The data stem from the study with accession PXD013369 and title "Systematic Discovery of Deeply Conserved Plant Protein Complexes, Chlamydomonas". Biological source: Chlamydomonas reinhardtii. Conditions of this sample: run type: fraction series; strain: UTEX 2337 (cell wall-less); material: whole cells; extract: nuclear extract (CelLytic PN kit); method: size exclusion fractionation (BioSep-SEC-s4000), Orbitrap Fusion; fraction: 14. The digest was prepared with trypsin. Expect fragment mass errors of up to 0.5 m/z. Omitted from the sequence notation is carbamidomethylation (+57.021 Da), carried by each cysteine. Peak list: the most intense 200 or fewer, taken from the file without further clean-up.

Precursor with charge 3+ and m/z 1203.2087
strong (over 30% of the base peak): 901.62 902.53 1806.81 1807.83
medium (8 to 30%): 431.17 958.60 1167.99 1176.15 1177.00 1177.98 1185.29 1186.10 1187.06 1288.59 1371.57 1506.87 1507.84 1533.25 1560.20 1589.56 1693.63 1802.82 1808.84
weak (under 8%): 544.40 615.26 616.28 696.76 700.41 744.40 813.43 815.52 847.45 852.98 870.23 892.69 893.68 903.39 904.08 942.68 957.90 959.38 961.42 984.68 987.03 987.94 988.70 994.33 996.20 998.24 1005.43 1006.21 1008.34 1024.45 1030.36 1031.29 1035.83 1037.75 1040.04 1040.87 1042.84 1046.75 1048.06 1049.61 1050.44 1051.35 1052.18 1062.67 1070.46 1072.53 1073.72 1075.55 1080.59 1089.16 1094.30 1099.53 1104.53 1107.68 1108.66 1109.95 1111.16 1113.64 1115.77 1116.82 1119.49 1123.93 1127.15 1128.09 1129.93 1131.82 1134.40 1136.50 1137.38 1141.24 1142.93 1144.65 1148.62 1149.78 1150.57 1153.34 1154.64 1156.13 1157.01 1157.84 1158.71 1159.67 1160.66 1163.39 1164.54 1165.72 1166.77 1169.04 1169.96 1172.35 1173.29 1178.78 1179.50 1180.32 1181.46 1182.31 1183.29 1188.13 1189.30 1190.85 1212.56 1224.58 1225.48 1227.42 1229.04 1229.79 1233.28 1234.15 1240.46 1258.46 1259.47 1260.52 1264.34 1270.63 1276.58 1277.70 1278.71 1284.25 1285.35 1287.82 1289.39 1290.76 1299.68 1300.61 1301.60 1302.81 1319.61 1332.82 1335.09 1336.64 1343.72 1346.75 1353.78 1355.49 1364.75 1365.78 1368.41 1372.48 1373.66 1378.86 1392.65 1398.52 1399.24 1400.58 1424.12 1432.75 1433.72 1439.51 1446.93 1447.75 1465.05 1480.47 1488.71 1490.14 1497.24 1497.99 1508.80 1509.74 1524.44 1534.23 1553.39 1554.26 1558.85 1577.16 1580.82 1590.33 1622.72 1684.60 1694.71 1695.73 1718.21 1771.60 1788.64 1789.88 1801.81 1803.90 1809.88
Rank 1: (+42.01)-ATIDKEIFDDSTEDALPEEFSYM(+15.99)SAEAIQQR [0.90]
Elemental formula: C155H235N37O60S
Backbone bonds with an ion: 13 of 30
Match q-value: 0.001
Protein match: AAA+ ATPase domain-containing protein (CHLRE_10g439150v5, A8IIP7)
Position in protein: 2-32
Organism: Chlamydomonas reinhardtii
Neutral mass: 3606.604 Da
Ion assignments: 431.17 is y3 | 544.40 is y4 | 615.26 is y5 | 616.28 is y5 iso1 | 700.41 is b6 | 744.40 is y6 | 813.43 is b7 | 901.62 is y15++ | 1075.55 is b9 | 1212.56 is y10 | 1299.68 is y11 | 1300.61 is y11 iso1 | 1507.84 is b13 | 1508.80 is b13 iso1 | 1589.56 is b28++ | 1622.72 is b14 | 1693.63 is b15 | 1694.71 is b15 iso1 | 1801.81 is y15 | 1802.82 is y15 iso1 | 1806.81 is b16 | 1807.83 is b16 iso1